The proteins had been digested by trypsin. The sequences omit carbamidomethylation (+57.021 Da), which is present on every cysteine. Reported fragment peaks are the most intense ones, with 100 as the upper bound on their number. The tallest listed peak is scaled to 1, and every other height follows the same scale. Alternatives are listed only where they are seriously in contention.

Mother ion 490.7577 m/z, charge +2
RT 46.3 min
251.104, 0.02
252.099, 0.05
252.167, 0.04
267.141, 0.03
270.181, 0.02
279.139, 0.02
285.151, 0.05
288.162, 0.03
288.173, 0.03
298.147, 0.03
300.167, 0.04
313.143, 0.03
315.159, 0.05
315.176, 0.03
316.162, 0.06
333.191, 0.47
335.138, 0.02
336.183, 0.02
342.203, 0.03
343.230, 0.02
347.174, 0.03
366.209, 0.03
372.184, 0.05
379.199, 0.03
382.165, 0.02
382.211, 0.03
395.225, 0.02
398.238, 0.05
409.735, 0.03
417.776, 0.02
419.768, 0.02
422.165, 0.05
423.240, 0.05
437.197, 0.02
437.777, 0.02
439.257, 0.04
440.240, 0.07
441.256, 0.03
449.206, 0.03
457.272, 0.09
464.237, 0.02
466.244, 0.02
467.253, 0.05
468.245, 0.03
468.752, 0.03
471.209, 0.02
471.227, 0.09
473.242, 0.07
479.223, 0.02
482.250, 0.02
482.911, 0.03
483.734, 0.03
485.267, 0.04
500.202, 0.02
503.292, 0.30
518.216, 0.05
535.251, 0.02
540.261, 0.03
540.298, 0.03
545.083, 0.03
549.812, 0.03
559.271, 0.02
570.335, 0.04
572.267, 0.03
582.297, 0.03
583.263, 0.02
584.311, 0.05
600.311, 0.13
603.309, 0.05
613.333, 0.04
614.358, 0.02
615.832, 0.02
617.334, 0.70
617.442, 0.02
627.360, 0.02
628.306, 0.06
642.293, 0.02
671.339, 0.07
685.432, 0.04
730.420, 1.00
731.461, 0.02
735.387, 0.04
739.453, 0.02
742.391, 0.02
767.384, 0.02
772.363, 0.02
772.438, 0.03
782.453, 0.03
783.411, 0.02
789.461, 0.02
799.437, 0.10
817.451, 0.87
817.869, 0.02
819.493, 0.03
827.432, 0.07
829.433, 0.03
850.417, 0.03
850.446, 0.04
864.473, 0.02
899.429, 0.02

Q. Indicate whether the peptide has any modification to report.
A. The answer is no.

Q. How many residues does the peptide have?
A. Residue count: 8.

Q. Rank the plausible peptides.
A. YSLNGLWK
Estimated confidence: firm, 99%

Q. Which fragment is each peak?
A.
* 730.420 = y6
* 817.451 = y7
* 617.334 = y5
* 333.191 = y2
* 503.292 = y4
* 600.311 = y5-NH3
* 799.437 = y7-H2O
* 316.162 = y2-NH3
* 372.184 = internal SLNG
* 518.216 = b5-NH3
* 398.238 = internal LNGL
* 300.167 = internal LW
* 482.250 = prec-NH3^2
* 251.104 = b2
* 336.183 = a3
* 535.251 = b5